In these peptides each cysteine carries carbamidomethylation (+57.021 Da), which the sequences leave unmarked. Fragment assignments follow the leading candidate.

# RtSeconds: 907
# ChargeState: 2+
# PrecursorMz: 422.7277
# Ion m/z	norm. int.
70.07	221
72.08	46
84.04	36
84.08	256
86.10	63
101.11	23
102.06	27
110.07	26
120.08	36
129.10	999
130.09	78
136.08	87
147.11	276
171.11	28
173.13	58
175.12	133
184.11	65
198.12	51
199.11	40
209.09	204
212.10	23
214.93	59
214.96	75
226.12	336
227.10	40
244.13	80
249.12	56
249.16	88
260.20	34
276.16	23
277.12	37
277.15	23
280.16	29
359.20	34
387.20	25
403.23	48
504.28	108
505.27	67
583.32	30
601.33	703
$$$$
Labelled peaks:
| m/z | ion |
|---|---|
| 70.07 | Imm-P |
| 72.08 | Imm-V |
| 84.04 | Imm-E-H2O |
| 84.08 | Imm-K-NH3 |
| 101.11 | Imm-K |
| 102.06 | Imm-E |
| 175.12 | y(1) |
| 226.12 | b(2)-H2O |
| 227.10 | b(2)-NH3 |
| 244.13 | b(2) |
| 403.23 | y(3) |
| 504.28 | y(4) |
| 583.32 | y(5)-H2O |
| 601.33 | y(5) |
Call: DKPTVER
ID confidence: 0.95
Other candidates: none in contention
Mods: none | Chemical formula: C35H61N11O13 | Precursor mass error: -4.9 ppm | Explained intensity: 45% | Backbone bonds with an ion: 4 of 6 | Residues whose order the peaks leave open: D1-K2, V5-E6

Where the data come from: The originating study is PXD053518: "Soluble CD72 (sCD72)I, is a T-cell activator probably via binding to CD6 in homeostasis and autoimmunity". Sample: Homo sapiens. Sample conditions: material: activated CD4+ T cells; clinical group: healthy; extract: anti-V5 immunoprecipitation, in-gel tryptic digest. Digestion enzyme: trypsin. The peptide ions were fragmented by HCD; the mass spectrometer was Q Exactive HF.